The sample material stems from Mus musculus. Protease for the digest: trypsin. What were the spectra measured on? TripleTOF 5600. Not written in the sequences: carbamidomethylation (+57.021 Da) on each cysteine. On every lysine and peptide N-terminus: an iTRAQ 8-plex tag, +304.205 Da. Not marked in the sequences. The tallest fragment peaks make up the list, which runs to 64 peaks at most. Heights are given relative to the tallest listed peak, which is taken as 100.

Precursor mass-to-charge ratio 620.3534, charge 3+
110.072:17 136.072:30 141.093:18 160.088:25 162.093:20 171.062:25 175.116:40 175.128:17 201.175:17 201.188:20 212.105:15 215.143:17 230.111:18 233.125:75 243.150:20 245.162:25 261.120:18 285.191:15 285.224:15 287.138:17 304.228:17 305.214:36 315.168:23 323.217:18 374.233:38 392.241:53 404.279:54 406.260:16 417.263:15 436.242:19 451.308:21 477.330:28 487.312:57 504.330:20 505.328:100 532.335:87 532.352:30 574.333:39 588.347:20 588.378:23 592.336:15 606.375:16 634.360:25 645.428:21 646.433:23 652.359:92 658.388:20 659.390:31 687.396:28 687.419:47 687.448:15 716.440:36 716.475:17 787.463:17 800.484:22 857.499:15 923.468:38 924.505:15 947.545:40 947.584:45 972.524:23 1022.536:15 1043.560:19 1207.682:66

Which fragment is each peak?
y1 = 175.116, y5 = 574.333, y6 = 687.419, y7 = 800.484, y8 = 947.584, y10 = 1207.682, b1 = 392.241, b2 = 505.328, b3 = 652.359, b2-18 = 487.312, b3-18 = 634.360, a2 = 477.330, cleaved tag = 305.214

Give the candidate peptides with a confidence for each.
  SLM[Oxidation]PYFLLTQAVR - probable, 90%

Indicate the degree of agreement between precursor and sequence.
The m/z calculates to 620.3516, so the error is +2.9 ppm.